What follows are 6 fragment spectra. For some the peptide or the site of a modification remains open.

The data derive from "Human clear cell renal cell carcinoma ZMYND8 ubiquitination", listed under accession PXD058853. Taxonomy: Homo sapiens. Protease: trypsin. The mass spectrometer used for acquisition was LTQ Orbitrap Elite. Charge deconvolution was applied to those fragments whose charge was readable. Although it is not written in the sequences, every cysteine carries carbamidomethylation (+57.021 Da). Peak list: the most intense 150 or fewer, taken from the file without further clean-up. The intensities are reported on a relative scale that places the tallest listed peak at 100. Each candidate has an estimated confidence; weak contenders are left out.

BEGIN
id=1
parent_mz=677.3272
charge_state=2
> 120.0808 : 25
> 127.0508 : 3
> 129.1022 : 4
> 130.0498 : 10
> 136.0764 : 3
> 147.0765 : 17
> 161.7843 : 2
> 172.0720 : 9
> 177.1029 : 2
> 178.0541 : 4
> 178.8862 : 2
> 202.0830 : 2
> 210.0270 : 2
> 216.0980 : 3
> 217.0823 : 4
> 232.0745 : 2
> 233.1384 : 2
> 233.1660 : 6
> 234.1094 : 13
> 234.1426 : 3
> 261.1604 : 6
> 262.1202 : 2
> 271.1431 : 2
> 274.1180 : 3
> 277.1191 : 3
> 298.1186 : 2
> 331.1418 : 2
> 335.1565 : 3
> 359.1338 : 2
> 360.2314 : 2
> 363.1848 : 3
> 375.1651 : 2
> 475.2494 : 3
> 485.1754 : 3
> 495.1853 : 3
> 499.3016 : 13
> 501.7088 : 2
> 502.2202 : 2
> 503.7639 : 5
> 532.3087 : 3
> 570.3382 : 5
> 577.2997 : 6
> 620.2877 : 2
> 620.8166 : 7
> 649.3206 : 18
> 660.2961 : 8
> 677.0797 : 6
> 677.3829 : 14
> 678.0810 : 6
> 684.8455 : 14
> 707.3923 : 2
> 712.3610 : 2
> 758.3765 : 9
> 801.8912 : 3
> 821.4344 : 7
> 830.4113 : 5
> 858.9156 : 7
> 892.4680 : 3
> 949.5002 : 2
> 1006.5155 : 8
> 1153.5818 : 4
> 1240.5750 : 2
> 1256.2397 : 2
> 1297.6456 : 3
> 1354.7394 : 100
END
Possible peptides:
- IFVGNVSAACTSQ (0.99)
Ions assigned: 147.0765 -> y1+, 234.1094 -> y2+, 335.1565 -> y3+, 495.1853 -> y4+, 1240.5750 -> y12+, 261.1604 -> b2+, 360.2314 -> b3+, 130.0498 -> y1-NH3+, 216.0980 -> y2-H2O+, 217.0823 -> y2-NH3+, 233.1660 -> a2+, 271.1431 -> int. VGN, 120.0808 -> Imm-F

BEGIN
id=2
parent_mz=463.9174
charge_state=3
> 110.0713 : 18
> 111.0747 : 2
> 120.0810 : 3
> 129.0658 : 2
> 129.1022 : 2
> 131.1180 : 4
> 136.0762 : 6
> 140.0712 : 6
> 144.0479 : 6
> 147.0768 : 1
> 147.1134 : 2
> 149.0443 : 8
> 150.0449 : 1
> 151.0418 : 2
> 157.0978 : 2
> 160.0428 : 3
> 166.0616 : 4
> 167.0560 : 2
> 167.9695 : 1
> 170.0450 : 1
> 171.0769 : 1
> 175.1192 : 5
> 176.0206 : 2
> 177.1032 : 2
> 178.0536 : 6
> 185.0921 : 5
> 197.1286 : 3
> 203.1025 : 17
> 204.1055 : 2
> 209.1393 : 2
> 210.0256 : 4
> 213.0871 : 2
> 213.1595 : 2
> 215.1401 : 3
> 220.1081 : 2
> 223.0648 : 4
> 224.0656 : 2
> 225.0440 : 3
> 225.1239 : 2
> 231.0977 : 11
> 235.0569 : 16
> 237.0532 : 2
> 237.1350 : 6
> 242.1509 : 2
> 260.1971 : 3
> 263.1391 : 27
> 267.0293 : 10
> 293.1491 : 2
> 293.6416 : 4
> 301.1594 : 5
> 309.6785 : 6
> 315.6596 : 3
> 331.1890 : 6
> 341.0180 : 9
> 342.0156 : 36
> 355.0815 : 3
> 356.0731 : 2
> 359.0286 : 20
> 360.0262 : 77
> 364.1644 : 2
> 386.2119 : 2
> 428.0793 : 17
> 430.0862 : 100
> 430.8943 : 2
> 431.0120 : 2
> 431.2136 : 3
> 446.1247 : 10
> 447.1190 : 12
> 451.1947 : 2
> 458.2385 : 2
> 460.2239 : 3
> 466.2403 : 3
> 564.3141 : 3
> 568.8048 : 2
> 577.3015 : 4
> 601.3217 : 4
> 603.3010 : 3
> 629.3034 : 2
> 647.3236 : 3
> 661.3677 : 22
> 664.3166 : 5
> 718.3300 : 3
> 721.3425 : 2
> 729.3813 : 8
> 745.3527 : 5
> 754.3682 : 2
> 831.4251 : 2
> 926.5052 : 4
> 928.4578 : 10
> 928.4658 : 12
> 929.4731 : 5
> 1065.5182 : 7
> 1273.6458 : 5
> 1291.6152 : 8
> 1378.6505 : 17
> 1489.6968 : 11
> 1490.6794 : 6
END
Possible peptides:
- VHINHQPFLER (0.70)
- something unlisted (0.30)
Ions assigned: 175.1192 -> y1+, 564.3141 -> y4+, 661.3677 -> y5+, 331.1890 -> y5++, 430.8943 -> y10+++, 237.1350 -> b2+, 601.3217 -> b5+, 729.3813 -> b6+, 386.2119 -> y6-H2O++, 1273.6458 -> y10-NH3+, 209.1393 -> a2+, 458.2385 -> precursor-NH3+++, 110.0713 -> Imm-H, 120.0810 -> Imm-F, 111.0747 -> Imm-H 13C

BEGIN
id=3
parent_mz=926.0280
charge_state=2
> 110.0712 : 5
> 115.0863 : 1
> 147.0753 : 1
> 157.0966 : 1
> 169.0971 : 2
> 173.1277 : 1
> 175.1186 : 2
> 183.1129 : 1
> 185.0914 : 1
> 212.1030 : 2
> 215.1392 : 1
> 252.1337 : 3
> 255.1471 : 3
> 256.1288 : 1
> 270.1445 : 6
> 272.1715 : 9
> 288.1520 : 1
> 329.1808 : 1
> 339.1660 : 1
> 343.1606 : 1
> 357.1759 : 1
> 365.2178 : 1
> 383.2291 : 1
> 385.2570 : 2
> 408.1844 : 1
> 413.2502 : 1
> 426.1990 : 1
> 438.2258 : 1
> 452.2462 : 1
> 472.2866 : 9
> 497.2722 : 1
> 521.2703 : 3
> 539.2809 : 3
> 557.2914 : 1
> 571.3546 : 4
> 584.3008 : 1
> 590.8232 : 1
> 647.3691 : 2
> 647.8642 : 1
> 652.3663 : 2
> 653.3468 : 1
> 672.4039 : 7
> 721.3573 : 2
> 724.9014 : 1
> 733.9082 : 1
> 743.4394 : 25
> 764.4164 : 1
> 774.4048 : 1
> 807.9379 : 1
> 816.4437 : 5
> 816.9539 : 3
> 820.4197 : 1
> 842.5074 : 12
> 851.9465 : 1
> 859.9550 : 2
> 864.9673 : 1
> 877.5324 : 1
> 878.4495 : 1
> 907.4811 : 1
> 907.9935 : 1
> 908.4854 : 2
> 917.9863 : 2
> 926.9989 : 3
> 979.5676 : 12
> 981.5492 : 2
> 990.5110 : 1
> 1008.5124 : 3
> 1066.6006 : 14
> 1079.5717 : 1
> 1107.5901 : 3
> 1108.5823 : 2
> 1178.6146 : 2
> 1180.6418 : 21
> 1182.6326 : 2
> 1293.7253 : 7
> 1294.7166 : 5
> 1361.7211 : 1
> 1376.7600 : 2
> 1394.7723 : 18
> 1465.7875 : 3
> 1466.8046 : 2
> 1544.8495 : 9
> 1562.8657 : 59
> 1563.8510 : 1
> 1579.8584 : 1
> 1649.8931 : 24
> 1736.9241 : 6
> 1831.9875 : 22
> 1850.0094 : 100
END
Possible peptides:
- LS[Dehydrated]SPATLNSRVATVSLPR (0.55)
- LSS[Dehydrated]PATLNSRVATVSLPR (0.25)
- LSSPATLNS[Dehydrated]RVATVSLPR (0.05)
Same sequence; the site is what is uncertain.
Ions assigned (first sequence): 175.1186 -> y1+, 272.1715 -> y2+, 385.2570 -> y3+, 472.2866 -> y4+, 571.3546 -> y5+, 672.4039 -> y6+, 743.4394 -> y7+, 842.5074 -> y8+, 183.1129 -> b2+, 270.1445 -> b3+, 539.2809 -> b6+, 652.3663 -> b7+, 733.9082 -> b15++, 255.1471 -> y2-NH3+, 252.1337 -> b3-H2O+, 521.2703 -> b6-H2O+, 724.9014 -> b15-H2O++, 1562.8657 -> b16-NH3+, 256.1288 -> int. SPA, 329.1808 -> int. TLN, 357.1759 -> int. SPAT, 383.2291 -> int. PATL, 497.2722 -> int. PATLN, 584.3008 -> int. PATLNS

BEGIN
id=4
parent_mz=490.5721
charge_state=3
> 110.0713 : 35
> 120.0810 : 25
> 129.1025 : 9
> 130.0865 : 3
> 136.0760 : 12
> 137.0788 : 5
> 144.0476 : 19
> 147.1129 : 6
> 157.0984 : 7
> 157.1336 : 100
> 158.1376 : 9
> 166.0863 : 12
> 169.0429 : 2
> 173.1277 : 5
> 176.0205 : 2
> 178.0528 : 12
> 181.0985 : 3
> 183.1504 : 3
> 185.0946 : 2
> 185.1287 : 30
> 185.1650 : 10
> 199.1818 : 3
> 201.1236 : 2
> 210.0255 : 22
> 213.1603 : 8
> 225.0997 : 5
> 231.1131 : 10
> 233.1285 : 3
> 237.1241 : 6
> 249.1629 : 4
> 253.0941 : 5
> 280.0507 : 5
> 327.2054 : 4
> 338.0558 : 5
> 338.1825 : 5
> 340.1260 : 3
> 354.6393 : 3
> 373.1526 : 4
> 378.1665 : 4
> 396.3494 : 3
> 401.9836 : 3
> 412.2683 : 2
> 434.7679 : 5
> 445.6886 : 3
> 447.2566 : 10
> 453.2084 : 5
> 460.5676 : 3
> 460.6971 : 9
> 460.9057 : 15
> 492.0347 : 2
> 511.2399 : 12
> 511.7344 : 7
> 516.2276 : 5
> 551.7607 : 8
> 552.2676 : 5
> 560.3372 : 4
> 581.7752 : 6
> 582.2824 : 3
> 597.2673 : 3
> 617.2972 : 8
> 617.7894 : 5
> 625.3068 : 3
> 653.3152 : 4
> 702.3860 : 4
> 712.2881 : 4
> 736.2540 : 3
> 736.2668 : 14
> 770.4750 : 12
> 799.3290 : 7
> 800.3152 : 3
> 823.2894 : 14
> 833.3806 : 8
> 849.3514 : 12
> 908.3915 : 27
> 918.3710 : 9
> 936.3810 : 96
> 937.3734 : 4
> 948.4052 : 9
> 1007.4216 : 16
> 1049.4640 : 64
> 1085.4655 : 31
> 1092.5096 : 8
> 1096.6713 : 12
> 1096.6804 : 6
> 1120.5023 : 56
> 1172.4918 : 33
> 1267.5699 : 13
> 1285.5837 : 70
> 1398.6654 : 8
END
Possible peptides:
- ALLSHDSGSDHLAF (0.99)
Ions assigned: 166.0863 -> y1+, 237.1241 -> y2+, 833.3806 -> y8+, 948.4052 -> y9+, 1085.4655 -> y10+, 1172.4918 -> y11+, 1285.5837 -> y12+, 1398.6654 -> y13+, 185.1287 -> b2+, 1120.5023 -> b11+, 617.2972 -> b12++, 1267.5699 -> y12-H2O+, 157.1336 -> a2+, 1092.5096 -> a11+, 173.1277 -> int. LS-CO, 201.1236 -> int. LS, 225.0997 -> int. SH, 253.0941 -> int. HD, 338.1825 -> int. LSH, 340.1260 -> int. SHD, 453.2084 -> int. LSHD, 110.0713 -> Imm-H, 120.0810 -> Imm-F, 158.1376 -> a2+ 13C

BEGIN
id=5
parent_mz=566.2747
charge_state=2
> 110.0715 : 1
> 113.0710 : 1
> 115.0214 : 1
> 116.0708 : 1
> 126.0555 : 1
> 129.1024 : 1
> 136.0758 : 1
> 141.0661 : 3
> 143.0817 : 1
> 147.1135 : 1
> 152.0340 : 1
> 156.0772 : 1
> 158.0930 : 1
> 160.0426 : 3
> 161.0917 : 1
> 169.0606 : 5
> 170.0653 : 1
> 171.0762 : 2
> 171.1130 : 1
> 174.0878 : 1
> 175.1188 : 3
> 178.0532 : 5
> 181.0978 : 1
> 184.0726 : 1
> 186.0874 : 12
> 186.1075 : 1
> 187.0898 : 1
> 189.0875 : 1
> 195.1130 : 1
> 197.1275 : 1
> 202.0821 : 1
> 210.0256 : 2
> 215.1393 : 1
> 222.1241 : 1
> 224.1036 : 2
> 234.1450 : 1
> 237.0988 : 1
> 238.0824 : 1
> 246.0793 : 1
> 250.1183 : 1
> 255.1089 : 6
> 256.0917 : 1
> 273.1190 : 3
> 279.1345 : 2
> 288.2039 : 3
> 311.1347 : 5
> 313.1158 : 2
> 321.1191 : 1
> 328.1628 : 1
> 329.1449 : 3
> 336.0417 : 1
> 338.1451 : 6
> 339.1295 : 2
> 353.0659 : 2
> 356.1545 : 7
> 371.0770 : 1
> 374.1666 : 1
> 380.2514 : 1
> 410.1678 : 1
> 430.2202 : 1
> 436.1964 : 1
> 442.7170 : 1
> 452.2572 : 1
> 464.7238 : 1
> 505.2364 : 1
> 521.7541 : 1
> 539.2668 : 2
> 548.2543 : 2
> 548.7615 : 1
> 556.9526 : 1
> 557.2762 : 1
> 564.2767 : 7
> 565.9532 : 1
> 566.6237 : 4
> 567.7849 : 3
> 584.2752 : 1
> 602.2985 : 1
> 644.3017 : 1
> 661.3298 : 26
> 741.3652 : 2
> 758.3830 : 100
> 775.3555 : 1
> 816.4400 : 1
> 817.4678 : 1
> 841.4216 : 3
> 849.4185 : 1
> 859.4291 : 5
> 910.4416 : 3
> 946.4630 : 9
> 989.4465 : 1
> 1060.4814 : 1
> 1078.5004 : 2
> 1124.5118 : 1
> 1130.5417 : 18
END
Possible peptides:
- ANSTPPPYER (0.99)
Ions assigned: 175.1188 -> y1+, 564.2767 -> y4+, 661.3298 -> y5+, 758.3830 -> y6+, 859.4291 -> y7+, 430.2202 -> y7++, 946.4630 -> y8+, 186.0874 -> b2+, 273.1190 -> b3+, 374.1666 -> b4+, 644.3017 -> y5-NH3+, 841.4216 -> y7-H2O+, 521.7541 -> y9-H2O++, 169.0606 -> b2-NH3+, 255.1089 -> b3-H2O+, 256.0917 -> b3-NH3+, 356.1545 -> b4-H2O+, 158.0930 -> a2+, 161.0917 -> int. ST-CO, 171.0762 -> int. ST-H2O, 174.0878 -> int. NS-CO, 184.0726 -> int. NS-H2O, 189.0875 -> int. ST, 195.1130 -> int. PP, 202.0821 -> int. NS, 584.2752 -> int. PPPYE, 136.0758 -> Imm-Y, 170.0653 -> b2-NH3+ 13C, 187.0898 -> b2+ 13C

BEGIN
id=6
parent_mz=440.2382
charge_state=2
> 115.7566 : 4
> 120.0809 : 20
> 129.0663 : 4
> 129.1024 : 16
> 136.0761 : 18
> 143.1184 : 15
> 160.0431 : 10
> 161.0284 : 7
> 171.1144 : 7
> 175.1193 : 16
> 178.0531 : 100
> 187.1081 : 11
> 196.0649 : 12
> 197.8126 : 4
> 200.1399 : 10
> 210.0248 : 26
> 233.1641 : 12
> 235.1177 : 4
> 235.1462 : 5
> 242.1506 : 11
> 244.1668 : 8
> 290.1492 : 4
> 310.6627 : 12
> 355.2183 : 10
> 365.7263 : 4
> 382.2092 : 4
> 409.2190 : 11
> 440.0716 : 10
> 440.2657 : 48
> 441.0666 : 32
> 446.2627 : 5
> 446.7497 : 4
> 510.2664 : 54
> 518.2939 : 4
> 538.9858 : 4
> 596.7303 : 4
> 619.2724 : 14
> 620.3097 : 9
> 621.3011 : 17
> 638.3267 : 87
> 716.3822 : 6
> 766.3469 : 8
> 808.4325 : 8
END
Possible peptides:
- AGIQTSFR (0.99)
Ions assigned: 175.1193 -> y1+, 409.2190 -> y3+, 510.2664 -> y4+, 638.3267 -> y5+, 808.4325 -> y7+, 129.0663 -> b2+, 242.1506 -> b3+, 620.3097 -> y5-H2O+, 621.3011 -> y5-NH3+, 310.6627 -> y5-H2O++, 143.1184 -> int. GI-CO, 171.1144 -> int. GI, 120.0809 -> Imm-F